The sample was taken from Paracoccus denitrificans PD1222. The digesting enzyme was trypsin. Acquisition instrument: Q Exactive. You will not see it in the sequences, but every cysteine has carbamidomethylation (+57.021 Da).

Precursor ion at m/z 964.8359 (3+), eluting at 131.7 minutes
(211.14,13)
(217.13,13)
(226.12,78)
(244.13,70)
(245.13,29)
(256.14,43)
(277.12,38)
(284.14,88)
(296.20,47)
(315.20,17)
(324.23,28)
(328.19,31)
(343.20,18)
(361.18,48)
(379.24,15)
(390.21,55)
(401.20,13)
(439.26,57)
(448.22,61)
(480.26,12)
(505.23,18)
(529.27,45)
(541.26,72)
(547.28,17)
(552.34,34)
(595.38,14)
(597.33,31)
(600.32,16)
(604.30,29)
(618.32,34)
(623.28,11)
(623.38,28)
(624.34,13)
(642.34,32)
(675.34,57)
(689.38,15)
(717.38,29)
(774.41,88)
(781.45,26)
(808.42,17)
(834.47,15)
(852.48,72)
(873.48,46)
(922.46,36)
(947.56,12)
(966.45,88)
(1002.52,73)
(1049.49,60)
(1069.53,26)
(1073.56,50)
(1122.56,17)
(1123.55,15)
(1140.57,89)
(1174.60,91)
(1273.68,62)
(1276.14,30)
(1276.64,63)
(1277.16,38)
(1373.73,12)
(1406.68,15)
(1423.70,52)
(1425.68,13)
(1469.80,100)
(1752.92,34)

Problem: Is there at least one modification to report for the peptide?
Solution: Negative.

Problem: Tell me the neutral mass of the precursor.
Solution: 2891.486 Da, i.e. (m/z − 1.00728) × 3.

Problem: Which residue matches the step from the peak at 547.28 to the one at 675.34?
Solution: For a gap of 128.06, the match is glutamine (Q), with residue mass 128.06.

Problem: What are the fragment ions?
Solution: int. VSG-H2O at 226.12, int. VSG at 244.13, int. PW-CO at 256.14, int. PW at 284.14, int. PVV at 296.20, int. EVV at 328.19, y3 at 361.18, int. VTAE at 401.20, y4 at 448.22, int. PWPV at 480.26, b6 at 541.26, y5 at 547.28, int. PVVTAE at 597.33, int. PGLNFA at 600.32, y6 at 675.34, y7 at 774.41, b9 at 808.42, y8 at 873.48, b10 at 922.46, y9 at 1002.52, b11 at 1069.53, y10 at 1073.56, b12-H2O at 1122.56, b12-NH3 at 1123.55, b12 at 1140.57, y11 at 1174.60, y12 at 1273.68, b14-NH3 at 1406.68, b14 at 1423.70, y14 at 1469.80, y16 at 1752.92

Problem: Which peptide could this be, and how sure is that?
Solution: PVGTGEPGLNFAPWPVVTAEVVQVSGER (confident, 99%)

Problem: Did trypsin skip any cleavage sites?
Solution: No.

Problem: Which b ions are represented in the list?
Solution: b6, b9, b10, b11, b12 and b14.